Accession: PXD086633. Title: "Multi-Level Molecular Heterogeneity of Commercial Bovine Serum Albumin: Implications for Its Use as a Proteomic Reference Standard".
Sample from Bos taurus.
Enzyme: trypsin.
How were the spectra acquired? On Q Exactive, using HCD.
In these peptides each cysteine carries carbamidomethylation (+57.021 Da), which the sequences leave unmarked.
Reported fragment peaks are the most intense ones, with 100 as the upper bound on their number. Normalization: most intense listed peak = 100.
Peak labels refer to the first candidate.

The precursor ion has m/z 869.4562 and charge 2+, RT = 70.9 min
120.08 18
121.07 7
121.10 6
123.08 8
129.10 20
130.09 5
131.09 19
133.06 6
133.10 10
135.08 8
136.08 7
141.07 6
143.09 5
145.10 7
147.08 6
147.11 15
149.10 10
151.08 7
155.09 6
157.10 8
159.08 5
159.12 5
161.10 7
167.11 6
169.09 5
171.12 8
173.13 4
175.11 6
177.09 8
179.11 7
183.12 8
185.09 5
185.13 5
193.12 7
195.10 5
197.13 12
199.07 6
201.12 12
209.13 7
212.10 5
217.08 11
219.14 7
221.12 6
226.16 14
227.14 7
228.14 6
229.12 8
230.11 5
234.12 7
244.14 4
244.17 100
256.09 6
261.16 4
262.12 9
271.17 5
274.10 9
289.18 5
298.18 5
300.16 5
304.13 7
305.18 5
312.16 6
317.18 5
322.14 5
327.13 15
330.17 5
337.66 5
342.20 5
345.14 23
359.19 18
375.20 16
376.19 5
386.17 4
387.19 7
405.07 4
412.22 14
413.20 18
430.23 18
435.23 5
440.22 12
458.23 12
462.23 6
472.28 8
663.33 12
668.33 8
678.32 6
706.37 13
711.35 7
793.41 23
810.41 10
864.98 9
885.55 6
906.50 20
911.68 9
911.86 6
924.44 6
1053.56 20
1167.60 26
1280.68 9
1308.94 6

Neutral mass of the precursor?
A neutral mass of 1736.898 Da follows from (m/z − 1.00728) × 2.

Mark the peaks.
[(147.11, "y_1 +K"), (244.17, "y_2 +P"), (359.19, "y_3 +D"), (472.28, "y_4 +I"), (706.37, "y_6 +SF"), (793.41, "y_7 +S"), (906.50, "y_8 +L"), (1053.56, "y_9 +F"), (1167.60, "y_10 +N"), (1280.68, "y_11 +L"), (230.11, "b_3 +AGT"), (345.14, "b_4 +D"), (458.23, "b_5 +L"), (129.10, "y_1-H2O"), (130.09, "y_1-NH3"), (226.16, "y_2-H2O"), (227.14, "y_2-NH3"), (212.10, "b_3-H2O"), (327.13, "b_4-H2O"), (440.22, "b_5-H2O"), (668.33, "b_7-NH3"), (430.23, "a_5"), (256.09, "internal GTD-H2O"), (274.10, "internal GTD"), (304.13, "internal SSF-H2O"), (312.16, "internal TDL-H2O"), (322.14, "internal SSF"), (330.17, "internal TDL"), (342.20, "internal DLL"), (375.20, "internal LNF"), (387.19, "internal GTDL"), (120.08, "F immonium")]

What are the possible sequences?
AGTDLLNFLSSFIDPK
Certainty: 99%